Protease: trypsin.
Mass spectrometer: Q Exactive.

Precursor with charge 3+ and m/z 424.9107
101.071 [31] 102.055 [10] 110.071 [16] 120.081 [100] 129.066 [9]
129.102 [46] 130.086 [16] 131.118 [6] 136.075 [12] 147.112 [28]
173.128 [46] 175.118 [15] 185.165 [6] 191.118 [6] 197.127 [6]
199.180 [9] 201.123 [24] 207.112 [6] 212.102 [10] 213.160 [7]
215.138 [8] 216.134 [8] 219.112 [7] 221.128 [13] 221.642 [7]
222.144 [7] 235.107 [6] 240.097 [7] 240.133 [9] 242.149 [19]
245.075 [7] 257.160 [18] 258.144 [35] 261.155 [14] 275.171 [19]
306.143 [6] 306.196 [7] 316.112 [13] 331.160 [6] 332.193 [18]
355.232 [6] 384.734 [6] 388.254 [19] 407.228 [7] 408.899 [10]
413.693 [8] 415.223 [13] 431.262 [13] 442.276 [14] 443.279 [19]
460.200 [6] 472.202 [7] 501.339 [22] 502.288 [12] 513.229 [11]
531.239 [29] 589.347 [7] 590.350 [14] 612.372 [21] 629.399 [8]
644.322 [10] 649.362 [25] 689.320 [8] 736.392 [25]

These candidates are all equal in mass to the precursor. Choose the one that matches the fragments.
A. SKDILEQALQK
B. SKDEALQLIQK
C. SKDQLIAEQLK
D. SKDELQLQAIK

B: SKDEALQLIQK. b and y ions matched: 5 for A, 10 for B, 4 for C and 4 for D.

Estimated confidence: almost certain
What each peak is: y1 147.112, y2 275.171, y3 388.254, y4 501.339, y5 629.399, b2 216.134, b3 331.160, b4 460.200, b5 531.239, b6 644.322, y1-H2O 129.102, y1-NH3 130.086, y2-H2O 257.160, y2-NH3 258.144, y5-NH3 612.372, b5-H2O 513.229, internal DEA 316.112, internal LQL 355.232, Q immonium 101.071, E immonium 102.055